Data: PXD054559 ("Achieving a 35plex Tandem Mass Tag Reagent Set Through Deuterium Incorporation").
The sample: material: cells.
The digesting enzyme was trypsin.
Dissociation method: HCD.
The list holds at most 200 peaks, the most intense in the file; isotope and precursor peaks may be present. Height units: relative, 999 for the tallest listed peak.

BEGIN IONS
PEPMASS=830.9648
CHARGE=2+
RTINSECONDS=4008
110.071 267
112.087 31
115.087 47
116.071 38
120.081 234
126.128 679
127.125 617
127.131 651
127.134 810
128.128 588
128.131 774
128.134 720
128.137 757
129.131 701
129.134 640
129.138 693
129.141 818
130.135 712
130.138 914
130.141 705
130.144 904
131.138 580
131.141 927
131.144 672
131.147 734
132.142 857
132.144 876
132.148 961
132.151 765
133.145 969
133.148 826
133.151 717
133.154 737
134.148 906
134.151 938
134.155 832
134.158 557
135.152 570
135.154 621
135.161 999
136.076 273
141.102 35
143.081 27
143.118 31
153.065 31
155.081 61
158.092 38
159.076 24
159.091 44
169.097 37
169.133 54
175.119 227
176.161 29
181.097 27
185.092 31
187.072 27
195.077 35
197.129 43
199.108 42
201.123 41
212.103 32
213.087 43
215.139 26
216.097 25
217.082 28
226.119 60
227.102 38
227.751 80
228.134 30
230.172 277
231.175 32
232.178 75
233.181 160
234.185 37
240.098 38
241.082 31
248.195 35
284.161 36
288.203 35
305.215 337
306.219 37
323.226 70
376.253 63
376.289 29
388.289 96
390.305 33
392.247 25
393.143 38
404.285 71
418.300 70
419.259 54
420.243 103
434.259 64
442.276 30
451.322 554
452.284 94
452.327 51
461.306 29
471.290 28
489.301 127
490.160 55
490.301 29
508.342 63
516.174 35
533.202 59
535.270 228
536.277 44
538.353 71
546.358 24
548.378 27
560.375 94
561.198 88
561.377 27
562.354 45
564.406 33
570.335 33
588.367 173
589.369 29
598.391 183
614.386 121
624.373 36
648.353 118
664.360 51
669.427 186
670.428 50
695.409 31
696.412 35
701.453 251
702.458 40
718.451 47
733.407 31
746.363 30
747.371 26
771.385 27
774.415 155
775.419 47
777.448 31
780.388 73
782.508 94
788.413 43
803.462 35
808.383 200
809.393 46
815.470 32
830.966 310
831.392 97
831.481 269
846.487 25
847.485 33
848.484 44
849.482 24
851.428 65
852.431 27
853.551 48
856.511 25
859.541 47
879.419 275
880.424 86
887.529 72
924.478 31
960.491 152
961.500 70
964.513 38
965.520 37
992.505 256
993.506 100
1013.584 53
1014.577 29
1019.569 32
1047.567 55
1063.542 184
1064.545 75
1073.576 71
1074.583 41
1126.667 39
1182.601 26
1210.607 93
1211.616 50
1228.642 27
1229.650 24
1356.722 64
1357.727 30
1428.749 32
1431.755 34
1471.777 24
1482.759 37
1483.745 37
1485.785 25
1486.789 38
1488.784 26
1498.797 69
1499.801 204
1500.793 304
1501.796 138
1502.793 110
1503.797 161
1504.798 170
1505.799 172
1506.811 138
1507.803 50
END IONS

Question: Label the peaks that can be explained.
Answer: {"120.081": "imm F", "126.128": "tag reporter", "127.125": "tag reporter", "127.131": "tag reporter", "127.134": "tag reporter", "128.128": "tag reporter", "128.131": "tag reporter", "128.134": "tag reporter", "128.137": "tag reporter", "129.131": "tag reporter", "129.134": "tag reporter", "129.138": "tag reporter", "129.141": "tag reporter", "130.135": "tag reporter", "130.138": "tag reporter", "130.141": "tag reporter", "130.144": "tag reporter", "131.138": "tag reporter", "131.141": "tag reporter", "131.144": "tag reporter", "131.147": "tag reporter", "132.142": "tag reporter", "132.144": "tag reporter", "132.148": "tag reporter", "132.151": "tag reporter", "133.145": "tag reporter", "133.148": "tag reporter", "133.151": "tag reporter", "133.154": "tag reporter", "134.148": "tag reporter", "134.151": "tag reporter", "134.155": "tag reporter", "134.158": "tag reporter", "135.152": "tag reporter", "135.154": "tag reporter", "135.161": "tag reporter", "305.215": "tag ion", "306.219": "tag ion isotope", "392.247": "a(1)", "420.243": "b(1)", "451.322": "y(1)", "452.327": "y(1) isotope", "535.270": "b(2)", "536.277": "b(2) isotope", "598.391": "y(2)", "648.353": "b(3)", "669.427": "y(3)", "670.428": "y(3) isotope", "780.388": "a(4)", "782.508": "y(4)", "808.383": "b(4)", "809.393": "b(4) isotope", "830.966": "precursor^2+", "851.428": "a(5)", "852.431": "a(5) isotope", "853.551": "y(5)", "879.419": "b(5)", "880.424": "b(5) isotope", "964.513": "a(6)", "965.520": "a(6) isotope", "992.505": "b(6)", "993.506": "b(6) isotope", "1013.584": "y(6)", "1063.542": "b(7)", "1064.545": "b(7) isotope", "1126.667": "y(7)", "1210.607": "b(8)", "1211.616": "b(8) isotope"}

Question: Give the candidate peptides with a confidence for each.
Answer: [TMTpro]-DDLC[Carbamidomethyl]ALAFK[TMTpro]
Confidence: almost certain

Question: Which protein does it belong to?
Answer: Ribosome-releasing factor 2, mitochondrial (GFM2, Q969S9), residues 365 to 373.

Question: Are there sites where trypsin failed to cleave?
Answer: Zero.

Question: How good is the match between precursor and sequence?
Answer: The error is 0.0 ppm relative to the theoretical m/z of 830.9648.

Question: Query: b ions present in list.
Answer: b1, b2, b3, b4, b5, b6, b7 and b8.